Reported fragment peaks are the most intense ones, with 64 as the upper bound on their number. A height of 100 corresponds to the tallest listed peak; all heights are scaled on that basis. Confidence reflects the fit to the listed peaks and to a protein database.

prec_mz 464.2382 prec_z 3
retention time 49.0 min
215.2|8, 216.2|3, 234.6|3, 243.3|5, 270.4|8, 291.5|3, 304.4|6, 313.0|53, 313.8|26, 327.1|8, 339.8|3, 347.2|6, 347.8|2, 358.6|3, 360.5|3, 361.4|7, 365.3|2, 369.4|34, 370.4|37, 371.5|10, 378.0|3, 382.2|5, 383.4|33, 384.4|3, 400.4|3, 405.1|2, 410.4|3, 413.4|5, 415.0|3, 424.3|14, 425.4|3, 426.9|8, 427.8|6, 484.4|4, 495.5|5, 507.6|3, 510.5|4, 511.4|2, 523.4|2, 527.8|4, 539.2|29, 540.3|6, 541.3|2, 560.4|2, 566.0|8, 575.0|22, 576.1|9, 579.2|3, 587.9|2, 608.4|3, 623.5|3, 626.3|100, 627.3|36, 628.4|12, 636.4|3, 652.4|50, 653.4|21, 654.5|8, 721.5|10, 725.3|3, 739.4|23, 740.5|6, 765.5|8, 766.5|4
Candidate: ELKHSGSWPGHR (tentative)
Annotated peaks: 652.4 = y5+ or b6+, 370.4 = y6++ or b7++, 369.4 = y3+, 739.4 = y6+ or b7+, 575.0 = y10++, 721.5 = b7-H2O+ or y6-H2O+, 215.2 = a2+, 243.3 = b2+

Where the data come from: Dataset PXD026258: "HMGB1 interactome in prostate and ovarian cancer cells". Sampled organism(s): Homo sapiens. Experimental condition: strain: PC-3; material: cancer cells; treatment: anti-THOC5 immunoprecipitation. The peptides result from digestion with trypsin. Measured on LTQ Orbitrap Velos (CID). Fragments were measured at unit resolution, so match them within 0.5 m/z.